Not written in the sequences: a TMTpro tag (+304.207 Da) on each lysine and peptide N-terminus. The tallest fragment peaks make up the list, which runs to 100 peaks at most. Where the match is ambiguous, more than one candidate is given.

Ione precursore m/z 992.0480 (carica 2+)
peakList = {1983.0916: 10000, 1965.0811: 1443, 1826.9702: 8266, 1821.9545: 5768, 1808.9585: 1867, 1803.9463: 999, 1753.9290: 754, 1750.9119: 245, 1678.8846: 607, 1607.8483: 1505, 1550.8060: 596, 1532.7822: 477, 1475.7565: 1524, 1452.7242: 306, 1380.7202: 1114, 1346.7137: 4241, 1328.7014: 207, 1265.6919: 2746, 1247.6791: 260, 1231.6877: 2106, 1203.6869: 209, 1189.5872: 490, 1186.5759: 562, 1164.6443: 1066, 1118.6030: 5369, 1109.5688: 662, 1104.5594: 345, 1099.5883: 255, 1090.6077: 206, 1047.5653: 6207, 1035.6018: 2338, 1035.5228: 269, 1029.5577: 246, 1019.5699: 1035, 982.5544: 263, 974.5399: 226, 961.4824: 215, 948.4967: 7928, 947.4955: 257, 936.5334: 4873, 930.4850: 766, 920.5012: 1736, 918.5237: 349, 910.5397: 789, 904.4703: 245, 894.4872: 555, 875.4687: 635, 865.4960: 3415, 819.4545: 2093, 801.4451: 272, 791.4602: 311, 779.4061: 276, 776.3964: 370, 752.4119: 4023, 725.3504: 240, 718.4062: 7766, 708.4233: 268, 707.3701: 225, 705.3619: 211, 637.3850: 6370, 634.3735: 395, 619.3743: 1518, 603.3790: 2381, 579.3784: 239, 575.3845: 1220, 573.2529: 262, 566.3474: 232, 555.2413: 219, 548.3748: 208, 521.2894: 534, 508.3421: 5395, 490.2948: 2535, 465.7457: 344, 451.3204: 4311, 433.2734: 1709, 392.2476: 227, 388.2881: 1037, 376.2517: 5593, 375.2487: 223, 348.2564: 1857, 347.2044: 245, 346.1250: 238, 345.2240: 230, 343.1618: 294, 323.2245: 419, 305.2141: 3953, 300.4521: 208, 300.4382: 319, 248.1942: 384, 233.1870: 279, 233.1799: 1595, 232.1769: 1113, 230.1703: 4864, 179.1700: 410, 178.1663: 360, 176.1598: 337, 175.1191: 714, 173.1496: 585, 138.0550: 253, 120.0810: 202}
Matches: {"AGGLDTEVALDEGK": "99%"}
Explained intensity: 71%
Bond coverage: 13 of 13
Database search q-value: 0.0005
Protein match: Alpha-protein kinase 3 (ALPK3, Q96L96)
Protein positions: 1244-1257
Taxon: Homo sapiens
Annotation: precursor at 1983.09; b7 at 948.50; b5 at 718.41; y3 at 637.39; b8 at 1047.57; b1 at 376.25; y2 at 508.34; b9 at 1118.60; y6 at 936.53; y1 at 451.32; b11 at 1346.71; y4 at 752.41; intact tag at 305.21; y5 at 865.50; y9 at 1265.69; b3 at 490.29; b4 at 603.38; y7 at 1035.60; b10 at 1231.69; b6 at 819.45; a1 at 348.26; a7 at 920.50; b2 at 433.27; b12 at 1475.76; y3-H2O at 619.37; y13 at 1607.85; a4 at 575.38; y10 at 1380.72; y8 at 1164.64; a8 at 1019.57; b7-H2O at 930.49; b13 at 1532.78; y6-H2O at 918.52; a6 at 791.46; internal-GGLD at 343.16; b6-H2O at 801.45; y9-H2O at 1247.68; b8-H2O at 1029.56; internal-DTE at 346.13; a10 at 1203.69; b11-H2O at 1328.70; a9 at 1090.61

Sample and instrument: The sample was taken from Homo sapiens. For digestion, trypsin was used. Spectra were acquired on Q Exactive HF-X. Fragments with a clear isotope pattern were recalculated as singly charged ions.